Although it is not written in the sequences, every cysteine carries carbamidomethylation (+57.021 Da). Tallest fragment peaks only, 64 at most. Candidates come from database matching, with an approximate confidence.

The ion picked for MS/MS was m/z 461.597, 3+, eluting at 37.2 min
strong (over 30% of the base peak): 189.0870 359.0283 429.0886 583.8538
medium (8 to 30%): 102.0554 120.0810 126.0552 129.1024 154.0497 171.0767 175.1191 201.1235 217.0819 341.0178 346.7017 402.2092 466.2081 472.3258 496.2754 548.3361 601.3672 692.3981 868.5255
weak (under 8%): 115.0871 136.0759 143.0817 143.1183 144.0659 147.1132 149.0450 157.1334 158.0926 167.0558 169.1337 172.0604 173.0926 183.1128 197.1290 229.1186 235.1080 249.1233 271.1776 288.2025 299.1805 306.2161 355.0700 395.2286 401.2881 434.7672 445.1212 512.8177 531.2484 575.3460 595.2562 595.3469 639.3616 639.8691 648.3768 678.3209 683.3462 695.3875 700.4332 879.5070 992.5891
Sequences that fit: {"SEAARPAVEALLR": "99%"}
PTMs: none | Chemical formula: C59H103N19O19 | Taxon: Frankia alni
Matched peaks:
583.8538  y11²⁺
189.0870  a2
175.1191  y1
217.0819  b2
868.5255  y8
548.3361  y10²⁺
472.3258  y4
601.3672  y5
102.0554  imm. E
648.3768  y12²⁺
299.1805  internal AAR
288.2025  y2
639.8691  y12-NH3²⁺
115.0871  internal AA-CO
683.3462  b7
271.1776  y2-NH3
434.7672  y8²⁺
401.2881  y3
700.4332  y6
158.0926  y1-NH3
512.8177  y9²⁺
143.0817  internal AA
575.3460  y11-NH3²⁺
Likely interfering peptide: LDPVTFTK [z=2] - y1 147.1132, b2 229.1186, y3 395.2286, y4 496.2754, y5 595.3469, y6 692.3981

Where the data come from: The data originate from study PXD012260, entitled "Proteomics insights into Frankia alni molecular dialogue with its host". The biological material was derived from Frankia alni ACN14a. Sample details: strain: ACN14a. The enzyme used for digestion was trypsin. The instrument used was Q Exactive.